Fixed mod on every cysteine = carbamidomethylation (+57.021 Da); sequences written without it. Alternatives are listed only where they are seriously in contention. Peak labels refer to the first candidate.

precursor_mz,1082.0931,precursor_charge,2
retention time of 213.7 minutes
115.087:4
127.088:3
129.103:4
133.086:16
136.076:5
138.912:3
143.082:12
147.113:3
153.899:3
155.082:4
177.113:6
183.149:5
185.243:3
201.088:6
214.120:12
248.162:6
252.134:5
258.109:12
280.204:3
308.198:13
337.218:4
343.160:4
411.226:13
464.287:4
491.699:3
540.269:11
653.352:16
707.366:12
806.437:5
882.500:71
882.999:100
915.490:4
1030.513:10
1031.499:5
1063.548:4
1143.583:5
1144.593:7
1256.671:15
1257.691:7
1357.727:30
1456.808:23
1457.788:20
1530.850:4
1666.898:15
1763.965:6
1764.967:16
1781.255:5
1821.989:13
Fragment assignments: 147.113 is y1 | 248.162 is y2 | 411.226 is y3 | 540.269 is y4 | 653.352 is y5 | 915.490 is y7 | 1030.513 is y8 | 1143.583 is y9 | 1256.671 is y10 | 1357.727 is y11 | 1456.808 is y12 | 1666.898 is y14 | 1763.965 is y15 | 882.500 is y15²⁺ | 143.082 is b2 | 214.120 is b3 | 343.160 is b4 | 707.366 is b8 | 806.437 is b9 | 129.103 is y1-H2O | 115.087 is a2 | 127.088 is internal GP-CO | 155.082 is internal GP | 201.088 is internal AE | 252.134 is internal GPP | 258.109 is internal AEG | 308.198 is internal PPI | 136.076 is immonium Y | 882.999 is y15²⁺+i | 1144.593 is y9+i
Leading candidate: AAAEGPPIVTLLDYVIEYTK (prob. 0.99)
Mods: none | Molecular formula: C101H159N21O31 | Calculated mass: 2162.1511 Da | Mass error: +9.5 ppm | Intensity explained: 78% | Cleavages seen: 16 of 19 | Precursor neutral mass: 2162.172 Da

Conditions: Species: Homo sapiens. Experimental condition: method: Q Exactive, LC-MS/MS. The spectra were recorded with HCD fragmentation.